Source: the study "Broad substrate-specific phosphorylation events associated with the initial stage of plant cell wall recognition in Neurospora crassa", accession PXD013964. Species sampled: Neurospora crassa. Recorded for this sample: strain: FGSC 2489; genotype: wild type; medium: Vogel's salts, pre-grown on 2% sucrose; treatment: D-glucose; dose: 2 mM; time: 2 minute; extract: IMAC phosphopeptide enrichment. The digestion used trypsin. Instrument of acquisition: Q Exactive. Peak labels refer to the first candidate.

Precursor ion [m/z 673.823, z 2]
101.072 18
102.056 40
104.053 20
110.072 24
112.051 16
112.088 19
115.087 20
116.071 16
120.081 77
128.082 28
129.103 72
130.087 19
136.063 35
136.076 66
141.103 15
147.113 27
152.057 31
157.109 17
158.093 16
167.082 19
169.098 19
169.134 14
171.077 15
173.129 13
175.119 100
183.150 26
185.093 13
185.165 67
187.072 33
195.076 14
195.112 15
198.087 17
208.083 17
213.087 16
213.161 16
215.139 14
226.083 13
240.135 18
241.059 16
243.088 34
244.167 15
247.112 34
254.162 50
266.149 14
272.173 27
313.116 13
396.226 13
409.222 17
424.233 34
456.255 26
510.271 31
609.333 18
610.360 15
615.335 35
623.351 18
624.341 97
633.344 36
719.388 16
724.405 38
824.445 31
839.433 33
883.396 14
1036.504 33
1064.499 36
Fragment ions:
| m/z | ion |
|---|---|
| 175.119 | y1 +R |
| 409.222 | y3 +SF |
| 510.271 | y4 +T |
| 623.351 | y5 +L |
| 724.405 | y6 +T |
| 839.433 | y7 +D |
| 213.161 | b2 +VI |
| 157.109 | y1-H2O |
| 158.093 | y1-NH3 |
| 1036.504 | y9-H3PO4 |
| 185.165 | a2 |
| 101.072 | imm(Q) |
| 112.088 | imm(R-NH3) |
| 120.081 | imm(F) |
Top hit: VIS(ph)QDTLTSFR
Estimated confidence: 99%
Formula: C55H92N15O22P | Bond coverage: 7 of 10 | From protein: Nucleolar GTP-binding protein 2 (nog-2, Q7SHR8) | Measured neutral mass: 1345.631 Da | Order not shown by the fragments: V1-I2, S3-Q4, S9-F10